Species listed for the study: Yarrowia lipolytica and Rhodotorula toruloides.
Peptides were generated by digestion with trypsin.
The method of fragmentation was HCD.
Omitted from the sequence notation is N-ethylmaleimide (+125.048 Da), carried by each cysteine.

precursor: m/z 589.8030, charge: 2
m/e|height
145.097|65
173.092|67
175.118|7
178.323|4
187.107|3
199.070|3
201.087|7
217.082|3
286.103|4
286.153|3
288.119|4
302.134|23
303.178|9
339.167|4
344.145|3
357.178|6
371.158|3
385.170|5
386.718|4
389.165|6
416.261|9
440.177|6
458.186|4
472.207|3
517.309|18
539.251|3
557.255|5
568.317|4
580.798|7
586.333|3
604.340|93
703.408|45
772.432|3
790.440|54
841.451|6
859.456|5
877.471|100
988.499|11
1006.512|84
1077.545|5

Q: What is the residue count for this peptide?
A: Residue count: 11.

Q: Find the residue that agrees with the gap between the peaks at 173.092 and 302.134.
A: The difference is 129.042, which corresponds to glutamate (E), residue mass 129.043.

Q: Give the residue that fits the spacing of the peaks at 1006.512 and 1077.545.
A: The interval measures 71.033 and matches alanine (A), residue mass 71.037.

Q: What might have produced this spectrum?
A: TAESSVSTLQR, 99%

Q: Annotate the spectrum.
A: [(877.471, "y8+"), (604.340, "y5+"), (1006.512, "y9+"), (173.092, "b2+"), (145.097, "a2+"), (790.440, "y7+"), (703.408, "y6+"), (302.134, "b3+"), (517.309, "y4+"), (988.499, "y9-H2O+"), (416.261, "y3+"), (303.178, "y2+"), (580.798, "precursor-H2O++"), (201.087, "int. AE"), (175.118, "y1+"), (389.165, "b4+"), (557.255, "b6-H2O+"), (1077.545, "y10+"), (859.456, "y8-H2O+"), (458.186, "b5-H2O+"), (288.119, "int. AES"), (386.718, "y7-H2O++"), (217.082, "int. ES"), (371.158, "b4-H2O+"), (199.070, "int. ES-H2O"), (772.432, "y7-H2O+"), (586.333, "y5-H2O+"), (286.153, "y2-NH3+"), (187.107, "int. SV")]

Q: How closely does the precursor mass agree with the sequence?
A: The m/z should be 589.8042 in theory, so the error is -2.1 ppm.

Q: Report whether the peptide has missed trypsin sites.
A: There are none.

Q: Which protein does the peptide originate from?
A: RHTO0S20e00122g1_1 (RHTO0S_20e00122g, A0A061BFF9, Rhodotorula toruloides), residues 1087 to 1097 (other genes whose proteins hold it: 2).

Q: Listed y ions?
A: y1, y2, y3, y4, y5, y6, y7, y8, y9 and y10.